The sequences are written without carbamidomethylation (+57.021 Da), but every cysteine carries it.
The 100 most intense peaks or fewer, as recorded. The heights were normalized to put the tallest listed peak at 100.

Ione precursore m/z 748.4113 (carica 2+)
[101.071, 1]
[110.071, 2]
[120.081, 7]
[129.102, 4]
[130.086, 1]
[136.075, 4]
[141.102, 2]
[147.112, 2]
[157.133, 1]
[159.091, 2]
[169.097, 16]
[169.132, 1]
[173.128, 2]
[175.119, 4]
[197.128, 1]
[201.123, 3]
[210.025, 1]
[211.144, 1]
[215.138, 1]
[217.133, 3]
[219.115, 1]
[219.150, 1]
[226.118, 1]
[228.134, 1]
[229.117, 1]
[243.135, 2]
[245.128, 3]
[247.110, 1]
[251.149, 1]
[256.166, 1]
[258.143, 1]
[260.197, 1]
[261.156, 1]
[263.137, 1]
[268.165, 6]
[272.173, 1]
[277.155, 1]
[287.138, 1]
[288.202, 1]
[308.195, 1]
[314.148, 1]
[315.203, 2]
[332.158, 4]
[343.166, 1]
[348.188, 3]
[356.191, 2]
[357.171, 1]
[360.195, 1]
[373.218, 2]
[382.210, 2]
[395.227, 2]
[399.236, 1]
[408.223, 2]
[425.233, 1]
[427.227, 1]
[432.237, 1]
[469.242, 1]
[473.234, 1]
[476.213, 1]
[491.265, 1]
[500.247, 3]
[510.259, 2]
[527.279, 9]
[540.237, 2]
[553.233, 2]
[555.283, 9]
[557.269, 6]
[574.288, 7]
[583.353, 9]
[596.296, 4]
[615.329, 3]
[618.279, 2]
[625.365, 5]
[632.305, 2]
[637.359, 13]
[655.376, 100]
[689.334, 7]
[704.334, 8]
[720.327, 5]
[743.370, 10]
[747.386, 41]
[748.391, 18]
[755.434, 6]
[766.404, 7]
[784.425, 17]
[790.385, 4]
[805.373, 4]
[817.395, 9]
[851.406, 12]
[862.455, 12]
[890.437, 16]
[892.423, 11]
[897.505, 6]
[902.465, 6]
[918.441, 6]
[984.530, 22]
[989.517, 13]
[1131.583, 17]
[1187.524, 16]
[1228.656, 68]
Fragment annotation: 147.112 -> y(1) +K, 261.156 -> y(2) +N, 348.188 -> y(3) +S, 655.376 -> y(6) +PPL, 784.425 -> y(7) +E, 897.505 -> y(8) +I, 984.530 -> y(9) +S, 1228.656 -> y(11) +PF, 169.097 -> b(2) +PA, 268.165 -> b(3) +V, 129.102 -> y(1)-H2O, 130.086 -> y(1)-NH3, 766.404 -> y(7)-H2O, 141.102 -> a(2), 169.132 -> internal VP-CO, 173.128 -> internal SI-CO, 197.128 -> internal VP, 201.123 -> internal SI, 211.144 -> internal PL, 215.138 -> internal IE-CO, 217.133 -> internal PF-CO, 243.135 -> internal IE, 245.128 -> internal PF, 308.195 -> internal PPL, 314.148 -> internal PFS-H2O, 332.158 -> internal PFS, 395.227 -> internal PPLS, 574.288 -> internal PFSIE, 120.081 -> immonium F
Proposed sequence: PAVPFSIEPPLSNK (prob. 99%)
Modifications: none
Chemical formula: C70H110N16O20
Observed mass: 1494.808 Da

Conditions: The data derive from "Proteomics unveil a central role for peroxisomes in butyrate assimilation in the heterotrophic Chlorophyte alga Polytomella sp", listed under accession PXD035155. Sample species: Polytomella sp. SAG 198.80. Protein cleavage by trypsin. Run on Q Exactive HF.